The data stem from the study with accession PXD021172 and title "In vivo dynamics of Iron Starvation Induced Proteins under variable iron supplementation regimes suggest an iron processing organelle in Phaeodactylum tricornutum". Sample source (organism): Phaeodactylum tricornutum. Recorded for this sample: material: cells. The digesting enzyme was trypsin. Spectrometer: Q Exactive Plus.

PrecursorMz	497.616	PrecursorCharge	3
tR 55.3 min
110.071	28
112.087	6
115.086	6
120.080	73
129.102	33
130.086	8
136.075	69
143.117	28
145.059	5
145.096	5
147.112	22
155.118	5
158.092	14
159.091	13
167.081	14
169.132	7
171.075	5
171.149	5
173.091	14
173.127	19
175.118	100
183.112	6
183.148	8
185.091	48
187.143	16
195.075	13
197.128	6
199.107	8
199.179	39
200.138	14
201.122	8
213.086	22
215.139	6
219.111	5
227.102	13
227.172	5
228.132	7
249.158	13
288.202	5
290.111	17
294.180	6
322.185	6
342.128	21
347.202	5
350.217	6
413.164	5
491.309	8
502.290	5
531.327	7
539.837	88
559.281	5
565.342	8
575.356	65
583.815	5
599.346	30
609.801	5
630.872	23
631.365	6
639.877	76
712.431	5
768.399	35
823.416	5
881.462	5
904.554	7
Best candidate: DPEAPLRIPVLDR, 99%
Chemical formula: C66H111N19O20 | Calculated monoisotopic mass: 1489.8253 Da | Intensity explained: 49% | Bond coverage: 8 of 12 | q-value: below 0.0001 | Protein match: Tr-type G domain-containing protein (PTTT1_LOCUS52612, A0A8J9TNN1) | Location: 245-257 | Species: Phaeodactylum tricornutum
Annotated peaks:
- 175.118: y1+
- 502.290: y4+
- 599.346: y5+
- 712.431: y6+
- 491.309: y8++
- 539.837: y9++
- 575.356: y10++
- 639.877: y11++
- 213.086: b2+
- 342.128: b3+
- 413.164: b4+
- 158.092: y1-NH3+
- 531.327: y9-NH3++
- 630.872: y11-H2O++
- 631.365: y11-NH3++
- 195.075: b2-H2O+
- 185.091: a2+
- 169.132: internal-PV-CO
- 197.128: internal-PV
- 199.107: internal-PE-CO
- 227.102: internal-PE
- 112.087: imm. R-NH3